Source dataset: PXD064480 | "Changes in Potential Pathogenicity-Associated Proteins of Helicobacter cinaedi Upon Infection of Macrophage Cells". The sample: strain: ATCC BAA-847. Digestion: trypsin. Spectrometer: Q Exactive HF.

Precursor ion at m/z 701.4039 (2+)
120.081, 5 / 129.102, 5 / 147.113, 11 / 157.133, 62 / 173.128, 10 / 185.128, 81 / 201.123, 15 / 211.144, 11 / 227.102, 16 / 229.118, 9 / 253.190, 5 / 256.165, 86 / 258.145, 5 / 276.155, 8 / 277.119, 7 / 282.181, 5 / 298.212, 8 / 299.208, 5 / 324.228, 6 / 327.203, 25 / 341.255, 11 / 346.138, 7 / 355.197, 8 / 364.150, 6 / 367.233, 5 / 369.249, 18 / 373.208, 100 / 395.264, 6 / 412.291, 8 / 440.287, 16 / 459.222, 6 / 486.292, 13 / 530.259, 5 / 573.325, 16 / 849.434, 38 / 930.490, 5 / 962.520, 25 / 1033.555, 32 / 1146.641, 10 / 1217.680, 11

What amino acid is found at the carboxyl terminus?
K = lysine.

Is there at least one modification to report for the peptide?
No, there is none to report.

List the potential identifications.
ALALAIFESLPEK
Probability correct: 99%

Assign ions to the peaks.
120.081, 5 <imm F> / 129.102, 5 <y1-H2O> / 147.113, 11 <y1> / 157.133, 62 <a2> / 173.128, 10 <int SL-CO> / 185.128, 81 <b2> / 201.123, 15 <int SL> / 211.144, 11 <int LP> / 227.102, 16 <int PE> / 229.118, 9 <n/a> / 253.190, 5 <n/a> / 256.165, 86 <b3> / 258.145, 5 <y2-H2O> / 276.155, 8 <y2> / 277.119, 7 <int FE> / 282.181, 5 <n/a> / 298.212, 8 <int LAL> / 299.208, 5 <n/a> / 324.228, 6 <n/a> / 327.203, 25 <n/a> / 341.255, 11 <a4> / 346.138, 7 <int FES-H2O> / 355.197, 8 <y3-H2O> / 364.150, 6 <int FES> / 367.233, 5 <n/a> / 369.249, 18 <b4> / 373.208, 100 <y3> / 395.264, 6 <n/a> / 412.291, 8 <a5> / 440.287, 16 <b5> / 459.222, 6 <n/a> / 486.292, 13 <y4> / 530.259, 5 <n/a> / 573.325, 16 <y5> / 849.434, 38 <y7> / 930.490, 5 <n/a> / 962.520, 25 <y8> / 1033.555, 32 <y9> / 1146.641, 10 <y10> / 1217.680, 11 <y11>

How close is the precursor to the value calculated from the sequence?
+1.2 ppm, based on a calculated m/z of 701.4030.

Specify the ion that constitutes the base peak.
The peak at m/z 373.208 is assigned to y3, which represents the last 3 residues (PEK), charge 1+.